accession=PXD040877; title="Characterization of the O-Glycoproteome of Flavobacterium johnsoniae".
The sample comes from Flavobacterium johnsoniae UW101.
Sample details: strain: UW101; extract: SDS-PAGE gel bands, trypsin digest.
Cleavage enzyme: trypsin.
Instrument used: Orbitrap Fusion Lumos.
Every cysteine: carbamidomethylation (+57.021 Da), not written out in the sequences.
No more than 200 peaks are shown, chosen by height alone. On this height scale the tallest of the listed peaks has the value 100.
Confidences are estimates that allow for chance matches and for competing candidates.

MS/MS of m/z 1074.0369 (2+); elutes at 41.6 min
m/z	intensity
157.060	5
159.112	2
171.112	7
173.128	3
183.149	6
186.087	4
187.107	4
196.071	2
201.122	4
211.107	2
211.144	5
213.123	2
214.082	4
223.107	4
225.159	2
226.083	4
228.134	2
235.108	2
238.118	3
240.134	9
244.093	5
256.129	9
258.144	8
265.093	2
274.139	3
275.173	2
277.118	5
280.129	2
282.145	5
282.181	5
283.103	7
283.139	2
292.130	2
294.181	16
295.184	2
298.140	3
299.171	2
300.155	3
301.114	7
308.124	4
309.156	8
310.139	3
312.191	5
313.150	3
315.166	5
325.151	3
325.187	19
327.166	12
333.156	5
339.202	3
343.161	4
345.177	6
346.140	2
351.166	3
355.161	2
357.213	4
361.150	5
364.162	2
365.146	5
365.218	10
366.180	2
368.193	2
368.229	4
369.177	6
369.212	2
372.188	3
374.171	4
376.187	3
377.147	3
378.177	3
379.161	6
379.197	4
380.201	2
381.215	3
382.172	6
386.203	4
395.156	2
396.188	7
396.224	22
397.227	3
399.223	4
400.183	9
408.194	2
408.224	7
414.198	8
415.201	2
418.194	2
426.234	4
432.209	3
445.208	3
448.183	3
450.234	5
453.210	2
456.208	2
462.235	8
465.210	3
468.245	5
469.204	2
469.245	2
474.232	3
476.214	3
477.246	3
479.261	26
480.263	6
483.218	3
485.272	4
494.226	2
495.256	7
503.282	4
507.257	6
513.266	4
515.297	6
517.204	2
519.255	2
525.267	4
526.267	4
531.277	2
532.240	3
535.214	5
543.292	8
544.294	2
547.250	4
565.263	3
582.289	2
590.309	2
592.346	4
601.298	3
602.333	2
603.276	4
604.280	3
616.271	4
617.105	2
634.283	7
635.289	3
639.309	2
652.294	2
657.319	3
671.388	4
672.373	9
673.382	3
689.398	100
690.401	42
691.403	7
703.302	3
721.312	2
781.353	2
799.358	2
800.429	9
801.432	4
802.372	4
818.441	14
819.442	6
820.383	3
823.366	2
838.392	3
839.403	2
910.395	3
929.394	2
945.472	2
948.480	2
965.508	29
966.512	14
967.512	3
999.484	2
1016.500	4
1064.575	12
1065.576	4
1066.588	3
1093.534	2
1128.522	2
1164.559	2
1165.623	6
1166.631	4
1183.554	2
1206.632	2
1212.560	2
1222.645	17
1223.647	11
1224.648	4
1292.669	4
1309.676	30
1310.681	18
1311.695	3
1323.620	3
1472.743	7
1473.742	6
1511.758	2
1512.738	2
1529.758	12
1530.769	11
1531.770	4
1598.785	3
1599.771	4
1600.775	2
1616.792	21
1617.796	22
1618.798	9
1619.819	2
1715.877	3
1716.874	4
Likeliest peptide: LGSSSVSGYSGTVFEPINAFK
Estimated confidence: confident
Mass error: +0.5 ppm; Share of listed intensity explained: 66%; Bond coverage: 18 of 20; Measured neutral mass: 2146.059 Da
Ion assignments:
- 159.112: internal SV-CO
- 171.112: b2
- 173.128: internal TV-CO
- 183.149: internal PI-CO
- 186.087: internal NA
- 187.107: internal SV
- 201.122: internal TV
- 211.144: internal PI
- 228.134: internal IN
- 240.134: b3-H2O
- 256.129: internal SSV-H2O
- 258.144: b3
- 274.139: internal SSV
- 277.118: internal FE
- 294.181: y2
- 295.184: y2 13C
- 299.171: internal INA
- 308.124: internal SGY
- 325.187: internal PIN
- 327.166: b4-H2O
- 333.156: internal NAF
- 345.177: b4
- 365.146: internal GYSG
- 365.218: y3
- 374.171: internal FEP
- 376.187: internal VFE
- 395.156: internal SGYS
- 396.224: internal PINA
- 397.227: internal PINA 13C
- 414.198: b5-H2O
- 415.201: b5-H2O 13C
- 432.209: b5
- 462.235: y4-NH3
- 479.261: y4
- 480.263: y4 13C
- 503.282: a6
- 513.266: b6-H2O
- 531.277: b6
- 543.292: internal PINAF
- 544.294: internal PINAF 13C
- 592.346: y5
- 657.319: b8-H2O
- 672.373: y6-NH3
- 673.382: y6-NH3 13C
- 689.398: y6
- 690.401: y6 13C
- 691.403: y6 13C2
- 800.429: y7-H2O
- 801.432: y7-H2O 13C
- 818.441: y7
- 819.442: y7 13C
- 820.383: b9-H2O
- 838.392: b9
- 839.403: b9 13C
- 945.472: y18++
- 948.480: y8-NH3
- 965.508: y8
- 966.512: y8 13C
- 967.512: y8 13C2
- 1064.575: y9
- 1065.576: y9 13C
- 1066.588: y9 13C2
- 1164.559: b13-H2O
- 1165.623: y10
- 1166.631: y10 13C
- 1222.645: y11
- 1223.647: y11 13C
- 1224.648: y11 13C2
- 1309.676: y12
- 1310.681: y12 13C
- 1311.695: y12 13C2
- 1472.743: y13
- 1473.742: y13 13C
- 1511.758: y14-H2O
- 1512.738: y14-NH3
- 1529.758: y14
- 1530.769: y14 13C
- 1531.770: y14 13C2
- 1598.785: y15-H2O
- 1599.771: y15-NH3
- 1600.775: y15-NH3 13C
- 1616.792: y15
- 1617.796: y15 13C
- 1618.798: y15 13C2
- 1715.877: y16
- 1716.874: y16 13C